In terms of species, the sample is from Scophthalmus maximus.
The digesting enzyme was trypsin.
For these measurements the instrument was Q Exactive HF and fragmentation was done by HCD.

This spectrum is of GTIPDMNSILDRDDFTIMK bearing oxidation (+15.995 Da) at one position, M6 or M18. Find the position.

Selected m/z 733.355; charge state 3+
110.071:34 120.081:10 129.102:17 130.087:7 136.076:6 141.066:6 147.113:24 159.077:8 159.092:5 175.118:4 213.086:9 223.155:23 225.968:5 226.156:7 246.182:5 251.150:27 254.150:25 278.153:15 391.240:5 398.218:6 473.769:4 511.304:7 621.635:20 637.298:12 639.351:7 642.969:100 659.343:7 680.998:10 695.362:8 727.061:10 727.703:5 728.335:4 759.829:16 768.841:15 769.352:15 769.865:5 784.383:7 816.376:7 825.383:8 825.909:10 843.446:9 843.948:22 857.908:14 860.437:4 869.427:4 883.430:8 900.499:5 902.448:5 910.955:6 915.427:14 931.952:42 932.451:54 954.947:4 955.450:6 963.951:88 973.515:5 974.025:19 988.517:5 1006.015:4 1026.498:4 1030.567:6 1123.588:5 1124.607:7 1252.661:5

Modification at M6 explains y2 at 278.153, y5 at 639.351 and y13^2 at 784.383; modification at M18 does not. So it is M6: GTIPDM[Oxidation]NSILDRDDFTIMK.

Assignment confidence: confident, 99%
Fragment annotation: 120.081 -> F immonium, 129.102 -> y1-H2O, 130.087 -> y1-NH3, 141.066 -> b2-H2O, 147.113 -> y1, 159.077 -> b2, 254.150 -> b3-H2O, 278.153 -> y2, 391.240 -> y3, 639.351 -> y5, 642.969 -> y16^3, 784.383 -> y13^2, 825.909 -> y14-CH4SO^2, 857.908 -> y14^2, 883.430 -> y15-CH4SO^2, 915.427 -> y15^2, 931.952 -> y16-CH4SO^2, 932.451 -> y16-CH4SO^2 13C, 954.947 -> y16-H2O^2, 955.450 -> y16-NH3^2, 963.951 -> y16^2